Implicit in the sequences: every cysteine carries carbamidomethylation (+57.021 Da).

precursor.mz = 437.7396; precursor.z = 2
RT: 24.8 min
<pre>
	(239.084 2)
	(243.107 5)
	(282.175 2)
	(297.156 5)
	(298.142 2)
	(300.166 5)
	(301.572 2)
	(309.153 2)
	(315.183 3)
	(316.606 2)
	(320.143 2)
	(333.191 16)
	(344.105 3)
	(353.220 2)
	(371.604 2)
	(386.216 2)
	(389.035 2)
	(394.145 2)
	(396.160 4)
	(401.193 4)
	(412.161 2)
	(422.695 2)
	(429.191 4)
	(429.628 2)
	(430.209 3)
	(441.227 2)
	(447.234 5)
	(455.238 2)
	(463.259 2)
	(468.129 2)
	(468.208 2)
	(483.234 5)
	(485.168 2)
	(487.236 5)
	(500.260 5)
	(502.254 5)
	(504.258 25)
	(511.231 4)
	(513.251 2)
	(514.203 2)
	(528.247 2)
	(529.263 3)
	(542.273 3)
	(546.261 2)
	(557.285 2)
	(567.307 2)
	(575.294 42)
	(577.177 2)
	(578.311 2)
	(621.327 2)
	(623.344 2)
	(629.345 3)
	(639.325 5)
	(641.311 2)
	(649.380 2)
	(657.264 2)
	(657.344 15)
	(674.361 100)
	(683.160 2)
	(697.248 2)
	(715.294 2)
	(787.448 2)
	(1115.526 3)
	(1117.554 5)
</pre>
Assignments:
- y2 +WK, 333.191
- y3 +N, 447.234
- y4 +G, 504.258
- y5 +A, 575.294
- y6 +V, 674.361
- y7 +I, 787.448
- y2-H2O, 315.183
- y3-NH3, 430.209
- y4-NH3, 487.236
- y6-NH3, 657.344
- b4-H2O, 353.220
- int AGN, 243.107
- int AGNW, 429.191
Sequence: SIVAGNWK
Match probability: 99%
PTMs: none; Precursor mass error: -7.1 ppm; Intensity explained: 64%; Backbone bonds with an ion: 6 of 7; Precursor neutral mass: 873.465 Da; Stretches of unproven order: W7-K8

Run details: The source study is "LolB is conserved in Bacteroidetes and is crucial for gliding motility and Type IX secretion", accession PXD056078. Sampled organism(s): Flavobacterium johnsoniae. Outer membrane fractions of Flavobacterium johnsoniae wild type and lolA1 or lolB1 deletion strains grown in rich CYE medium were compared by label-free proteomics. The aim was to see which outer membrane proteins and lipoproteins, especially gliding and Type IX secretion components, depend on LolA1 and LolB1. Digestion enzyme: trypsin. The measurements were made on timsTOF Pro.